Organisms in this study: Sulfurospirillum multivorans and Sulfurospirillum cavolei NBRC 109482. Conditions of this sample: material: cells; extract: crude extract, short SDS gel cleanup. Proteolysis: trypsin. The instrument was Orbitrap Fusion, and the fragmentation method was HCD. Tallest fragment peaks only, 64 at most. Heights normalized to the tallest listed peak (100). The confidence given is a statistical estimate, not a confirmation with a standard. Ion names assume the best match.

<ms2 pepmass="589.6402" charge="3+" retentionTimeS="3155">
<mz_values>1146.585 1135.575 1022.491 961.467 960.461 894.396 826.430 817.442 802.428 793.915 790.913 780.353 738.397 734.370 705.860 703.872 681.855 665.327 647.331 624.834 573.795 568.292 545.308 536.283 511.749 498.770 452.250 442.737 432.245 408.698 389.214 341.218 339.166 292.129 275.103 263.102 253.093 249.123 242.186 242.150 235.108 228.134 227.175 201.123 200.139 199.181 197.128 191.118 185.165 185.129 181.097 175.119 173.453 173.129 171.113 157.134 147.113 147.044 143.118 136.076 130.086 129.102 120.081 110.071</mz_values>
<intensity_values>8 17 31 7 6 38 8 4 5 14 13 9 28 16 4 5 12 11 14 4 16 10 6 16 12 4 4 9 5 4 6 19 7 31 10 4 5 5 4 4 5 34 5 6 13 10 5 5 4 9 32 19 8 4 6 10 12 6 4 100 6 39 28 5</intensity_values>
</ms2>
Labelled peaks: immonium F = 120.081; immonium Y = 136.076; y1 = 175.119; II-CO internal = 199.181; LN-CO internal = 200.139; II internal = 227.175; LN internal = 228.134; QL internal = 242.150; IK internal = 242.186; b2-NH3 = 275.103; b2 = 292.129; LNI internal = 341.218; y3 = 389.214; y8++ = 511.749; y4 = 536.283; y9++ = 568.292; y10++ = 624.834; y5 = 665.327; y11++ = 681.855; y12++ = 738.397; y6 = 780.353; y13-NH3++ = 793.915; y13++ = 802.428; y7 = 894.396; y8 = 1022.491; y9 = 1135.575
Best candidate: YQLNIIKNDEFVDR (0.99)
Modifications: none
Elemental formula: C79H123N21O25
From protein: Formyltetrahydrofolate deformylase (purU, A0AA86E007)
Protein positions: 30-43
Species: Sulfurospirillum multivorans
Measured neutral mass: 1765.899 Da
Order not shown by the fragments: V12-D13